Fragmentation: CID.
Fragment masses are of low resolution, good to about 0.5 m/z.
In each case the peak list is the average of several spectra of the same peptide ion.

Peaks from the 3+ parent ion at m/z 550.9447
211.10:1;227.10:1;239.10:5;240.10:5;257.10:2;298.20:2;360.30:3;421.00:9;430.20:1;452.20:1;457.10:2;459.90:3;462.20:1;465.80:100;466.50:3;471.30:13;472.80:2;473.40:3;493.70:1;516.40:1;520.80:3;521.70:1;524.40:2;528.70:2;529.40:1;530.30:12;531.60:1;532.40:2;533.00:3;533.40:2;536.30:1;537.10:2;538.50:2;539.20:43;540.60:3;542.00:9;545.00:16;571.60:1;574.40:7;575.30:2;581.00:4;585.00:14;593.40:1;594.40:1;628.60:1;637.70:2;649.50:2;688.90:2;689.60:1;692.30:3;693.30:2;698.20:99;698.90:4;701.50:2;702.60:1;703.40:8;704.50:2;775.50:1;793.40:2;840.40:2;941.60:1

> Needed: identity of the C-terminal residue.
Arginine, i.e. R.

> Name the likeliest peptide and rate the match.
{"QQPEAGVTHETLQGR": 0.99}

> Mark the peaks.
b2-H2O (239.10); y3 (360.30); y7 2+ (421.00); y13 3+ or b9-H2O 2+ (465.80); y8 2+ (471.30); y4 (473.40); y9 2+ (520.80); b10-H2O 2+ (530.30); b10 2+ (539.20); p-H2O 3+ (545.00); y5 (574.40); y5 isotope (575.30); y11 2+ (585.00); y12 2+ (649.50); y13 2+ (698.20); y6 (703.40); y6 isotope (704.50); y7 (840.40)

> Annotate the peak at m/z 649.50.
What appears at m/z 649.50 is y12 2+, namely the last 12 residues (EAGVTHETLQGR), charge 2+.

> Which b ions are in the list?
b10.

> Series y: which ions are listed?
y3, y4, y5, y6, y7, y8, y9, y11, y12 and y13.